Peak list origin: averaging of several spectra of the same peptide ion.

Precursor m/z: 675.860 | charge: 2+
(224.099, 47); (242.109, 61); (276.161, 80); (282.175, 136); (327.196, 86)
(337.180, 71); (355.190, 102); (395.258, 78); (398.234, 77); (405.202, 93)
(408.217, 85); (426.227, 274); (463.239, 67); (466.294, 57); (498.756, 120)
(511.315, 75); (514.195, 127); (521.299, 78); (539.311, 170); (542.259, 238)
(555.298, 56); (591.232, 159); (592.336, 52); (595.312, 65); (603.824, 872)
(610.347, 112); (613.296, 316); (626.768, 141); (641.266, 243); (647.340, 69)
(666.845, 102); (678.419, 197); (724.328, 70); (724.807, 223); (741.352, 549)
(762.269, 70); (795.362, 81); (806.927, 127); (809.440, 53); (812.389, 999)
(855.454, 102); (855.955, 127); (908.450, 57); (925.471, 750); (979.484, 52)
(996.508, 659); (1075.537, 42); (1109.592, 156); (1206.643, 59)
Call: GSPLALAQAHETR
Confidence in the match: 0.99
Modified residues: none
Chemical formula: C57H95N19O19
Calculated mass: 1349.7052 Da
Explained intensity: 83%
Backbone bonds with an ion: 11 of 12
Peaks accounted for: 224.099 is b3-H2O, 242.109 is b3, 276.161 is y2, 282.175 is PLA internal, 327.196 is a4, 337.180 is b4-H2O, 355.190 is b4, 395.258 is PLAL internal, 398.234 is a5, 405.202 is y3, 408.217 is b5-H2O, 426.227 is b5, 463.239 is y8++, 466.294 is PLALA internal, 498.756 is y9++, 511.315 is a6, 521.299 is b6-H2O, 539.311 is b6, 542.259 is y4, 555.298 is y10++, 592.336 is b7-H2O, 595.312 is y11-NH3++, 603.824 is y11++, 610.347 is b7, 613.296 is y5, 647.340 is y12++, 666.845 is precursor-H2O++, 724.328 is y6-NH3, 741.352 is y6, 795.362 is y7-NH3, 809.440 is b9, 812.389 is y7, 908.450 is y8-NH3, 925.471 is y8, 979.484 is y9-NH3, 996.508 is y9, 1075.537 is b11, 1109.592 is y10, 1206.643 is y11

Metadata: Taxon: Zea mays. Fragmentation used: CID.